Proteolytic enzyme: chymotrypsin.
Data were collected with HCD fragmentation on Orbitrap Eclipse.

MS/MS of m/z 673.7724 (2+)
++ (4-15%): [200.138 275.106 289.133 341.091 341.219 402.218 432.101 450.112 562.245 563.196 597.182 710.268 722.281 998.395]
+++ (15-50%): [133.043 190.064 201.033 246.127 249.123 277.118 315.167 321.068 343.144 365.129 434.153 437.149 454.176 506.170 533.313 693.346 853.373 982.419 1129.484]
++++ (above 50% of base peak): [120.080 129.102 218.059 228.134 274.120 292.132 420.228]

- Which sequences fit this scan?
  GC[Carbamidomethyl]FEC[Carbamidomethyl]C[Carbamidomethyl]IKC[Carbamidomethyl]L, 0.99

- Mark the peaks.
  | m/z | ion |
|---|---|
| 120.08 | imm. F |
| 133.04 | imm. C(cam) |
| 190.06 | a_2 |
| 218.06 | b_2 |
| 249.12 | internal FE-CO |
| 274.12 | y_2-H2O |
| 277.12 | internal FE |
| 289.13 | internal KC[Carbamidomethyl] |
| 292.13 | y_2 |
| 321.07 | internal C[Carbamidomethyl]C[Carbamidomethyl] |
| 365.13 | b_3 |
| 402.22 | y_3-H2O |
| 420.23 | y_3 |
| 432.10 | internal EC[Carbamidomethyl]C[Carbamidomethyl]-H2O |
| 434.15 | internal C[Carbamidomethyl]C[Carbamidomethyl]I |
| 437.15 | internal C[Carbamidomethyl]FE |
| 450.11 | internal EC[Carbamidomethyl]C[Carbamidomethyl] |
| 533.31 | y_4 |
| 562.25 | internal C[Carbamidomethyl]C[Carbamidomethyl]IK |
| 563.20 | internal EC[Carbamidomethyl]C[Carbamidomethyl]I |
| 597.18 | internal C[Carbamidomethyl]FEC[Carbamidomethyl] |
| 693.35 | y_5 |
| 853.37 | y_6 |
| 982.42 | y_7 |
| 1129.48 | y_8 |

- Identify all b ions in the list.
  b2 and b3.

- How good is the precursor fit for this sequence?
  From the calculated m/z, 673.7716, an error of +1.1 ppm follows.

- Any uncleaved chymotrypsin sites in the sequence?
  Number missed: 1, directly after F3.